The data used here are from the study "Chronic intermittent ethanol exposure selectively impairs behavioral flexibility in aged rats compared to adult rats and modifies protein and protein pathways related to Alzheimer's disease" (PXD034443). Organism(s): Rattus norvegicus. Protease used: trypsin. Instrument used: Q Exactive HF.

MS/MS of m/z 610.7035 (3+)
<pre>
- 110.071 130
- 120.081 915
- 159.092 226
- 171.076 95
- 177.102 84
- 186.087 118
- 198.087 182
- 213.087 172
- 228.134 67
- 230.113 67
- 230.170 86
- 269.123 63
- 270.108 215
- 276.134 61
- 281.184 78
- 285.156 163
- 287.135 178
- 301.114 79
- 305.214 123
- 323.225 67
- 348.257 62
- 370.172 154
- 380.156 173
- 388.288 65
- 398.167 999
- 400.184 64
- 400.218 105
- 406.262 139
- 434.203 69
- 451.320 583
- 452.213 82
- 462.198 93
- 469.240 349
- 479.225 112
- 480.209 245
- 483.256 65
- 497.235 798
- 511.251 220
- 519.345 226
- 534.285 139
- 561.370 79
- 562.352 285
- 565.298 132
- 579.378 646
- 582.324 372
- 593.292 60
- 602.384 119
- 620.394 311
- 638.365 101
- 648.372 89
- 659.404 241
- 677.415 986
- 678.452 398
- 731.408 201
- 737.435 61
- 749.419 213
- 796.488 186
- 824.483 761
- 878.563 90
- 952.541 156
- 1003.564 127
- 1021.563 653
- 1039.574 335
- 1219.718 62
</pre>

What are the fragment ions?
{"y1": 451.320, "y2": 579.378, "y3": 678.452, "y5": 878.563, "b1": 406.262, "b2": 519.345, "b3": 620.394, "b4": 677.415, "b5": 824.483, "b6": 952.541, "b7": 1039.574, "y2-H2O": 561.370, "y2-NH3": 562.352, "b3-H2O": 602.384, "b4-H2O": 659.404, "b7-H2O": 1021.563, "a5": 796.488, "internal-VQ": 228.134, "internal-FQ": 276.134, "internal-TGFQ": 434.203, "imm. F": 120.081, "cleaved tag": 305.214}

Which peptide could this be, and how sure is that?
(+304.21)-TITGFQSLVQK(+304.21)
Estimated probability: 99%
Other possibilities: none in contention